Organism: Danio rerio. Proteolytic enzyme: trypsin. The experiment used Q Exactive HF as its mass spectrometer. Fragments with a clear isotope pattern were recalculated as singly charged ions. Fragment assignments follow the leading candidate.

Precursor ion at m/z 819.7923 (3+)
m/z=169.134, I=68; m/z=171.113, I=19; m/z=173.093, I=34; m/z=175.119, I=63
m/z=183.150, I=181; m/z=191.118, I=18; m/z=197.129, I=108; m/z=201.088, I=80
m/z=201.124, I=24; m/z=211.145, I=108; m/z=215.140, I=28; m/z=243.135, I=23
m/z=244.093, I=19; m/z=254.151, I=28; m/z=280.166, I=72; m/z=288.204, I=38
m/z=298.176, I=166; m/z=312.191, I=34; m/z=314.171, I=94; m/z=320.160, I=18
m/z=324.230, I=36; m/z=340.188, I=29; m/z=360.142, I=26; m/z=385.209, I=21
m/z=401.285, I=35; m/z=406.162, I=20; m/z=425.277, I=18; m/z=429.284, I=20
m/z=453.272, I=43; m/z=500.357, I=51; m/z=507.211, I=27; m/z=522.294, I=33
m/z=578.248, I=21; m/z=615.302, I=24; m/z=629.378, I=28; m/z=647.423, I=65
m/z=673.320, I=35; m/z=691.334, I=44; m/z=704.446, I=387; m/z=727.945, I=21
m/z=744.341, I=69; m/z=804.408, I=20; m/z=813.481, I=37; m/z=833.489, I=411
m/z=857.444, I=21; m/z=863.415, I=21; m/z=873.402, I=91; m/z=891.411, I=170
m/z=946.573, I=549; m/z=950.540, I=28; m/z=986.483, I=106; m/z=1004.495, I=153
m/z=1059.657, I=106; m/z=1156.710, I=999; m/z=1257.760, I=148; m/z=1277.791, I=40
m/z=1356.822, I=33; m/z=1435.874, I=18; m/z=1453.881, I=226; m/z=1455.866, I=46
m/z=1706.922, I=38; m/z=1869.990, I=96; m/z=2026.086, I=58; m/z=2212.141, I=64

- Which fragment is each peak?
  175.119: y(1), 288.204: y(2), 401.285: y(3), 500.357: y(4), 647.423: y(5), 704.446: y(6), 833.489: y(7), 946.573: y(8), 1059.657: y(9), 1156.710: y(10), 1257.760: y(11), 629.378: y(11)++, 1356.822: y(12), 1453.881: y(13), 201.088: b(2), 314.171: b(3), 385.209: b(4), 615.302: b(6), 744.341: b(7), 891.411: b(8), 1004.495: b(9), 1435.874: y(13)-H2O, 873.402: b(8)-H2O, 986.483: b(9)-H2O, 173.093: a(2), 863.415: a(8), 169.134: internal PV-CO, 183.150: internal IP-CO, 197.129: internal PV, 201.124: internal VT, 211.145: internal IP, 215.140: internal EL-CO, 243.135: internal EL, 280.166: internal PVT-H2O, 298.176: internal PVT, 312.191: internal TPI, 324.230: internal PIL, 360.142: internal TEE, 406.162: internal EEF, 425.277: internal TPIL, 453.272: internal PILE, 507.211: internal TEEF

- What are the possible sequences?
  AELATEEFIPVTPILEGFVILR
P(correct): 0.99

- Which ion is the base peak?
  m/z 1156.710 is assigned as y(10), that is, the last 10 residues (PILEGFVILR), charge 1+.

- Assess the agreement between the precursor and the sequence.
  Error in ppm: -0.6 (calculated m/z 819.7928).

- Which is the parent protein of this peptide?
  26S proteasome non-ATPase regulatory subunit 2 (psmd2, Q6PHK7), residues 869 to 890.

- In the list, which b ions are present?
  b2, b3, b4, b6, b7, b8 and b9.